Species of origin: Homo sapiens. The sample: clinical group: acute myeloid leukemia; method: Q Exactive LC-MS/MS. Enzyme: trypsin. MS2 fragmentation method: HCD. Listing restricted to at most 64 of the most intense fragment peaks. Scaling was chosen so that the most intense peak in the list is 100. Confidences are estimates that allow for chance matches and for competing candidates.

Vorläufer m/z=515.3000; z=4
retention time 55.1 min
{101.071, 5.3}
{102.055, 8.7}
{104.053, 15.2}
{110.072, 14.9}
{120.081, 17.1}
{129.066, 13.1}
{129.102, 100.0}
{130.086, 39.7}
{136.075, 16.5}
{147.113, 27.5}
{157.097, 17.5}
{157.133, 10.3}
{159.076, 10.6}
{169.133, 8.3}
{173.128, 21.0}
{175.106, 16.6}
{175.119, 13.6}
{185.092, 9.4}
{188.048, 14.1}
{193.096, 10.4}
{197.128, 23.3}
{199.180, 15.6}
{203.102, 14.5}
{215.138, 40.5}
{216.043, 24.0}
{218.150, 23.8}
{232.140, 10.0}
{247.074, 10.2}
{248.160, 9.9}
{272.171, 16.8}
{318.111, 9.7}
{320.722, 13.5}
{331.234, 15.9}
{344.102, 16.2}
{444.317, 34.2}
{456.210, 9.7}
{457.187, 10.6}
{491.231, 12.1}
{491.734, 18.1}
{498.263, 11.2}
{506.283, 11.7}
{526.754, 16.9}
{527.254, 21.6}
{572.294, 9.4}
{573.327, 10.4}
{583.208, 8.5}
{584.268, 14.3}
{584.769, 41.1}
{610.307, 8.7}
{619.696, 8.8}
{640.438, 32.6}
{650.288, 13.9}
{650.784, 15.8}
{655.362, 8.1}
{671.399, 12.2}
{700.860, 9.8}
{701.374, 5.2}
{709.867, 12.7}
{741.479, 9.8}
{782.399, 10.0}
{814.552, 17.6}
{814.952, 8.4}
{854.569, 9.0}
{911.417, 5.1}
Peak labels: y1 +K (147.113); y2 +A (218.150); y3 +L (331.234); y4 +L (444.317); y6 +PV (640.438); y6^2 (320.722); y7 +T (741.479); y8 +L (854.569); y12^2 (671.399); y15^2 +ESA (814.952); b2 +TT (203.102); b13^2 (709.867); y1-H2O (129.102); y1-NH3 (130.086); b2-H2O (185.092); b13-H2O^2 (700.860); a2 (175.106); imm E (102.055)
Putative IDs:
1) TTVKESATEEKLTPVLLAK (99%)
Theoretical neutral mass: 2057.1620 Da
Matched intensity: 38%
Protein: Dynactin subunit 2 (DCTN2, Q13561)
Location: 122-140
Measured neutral mass: 2057.171 Da
Stretches of unproven order: V3-K4, E5-A7, T8-K11, P14-V15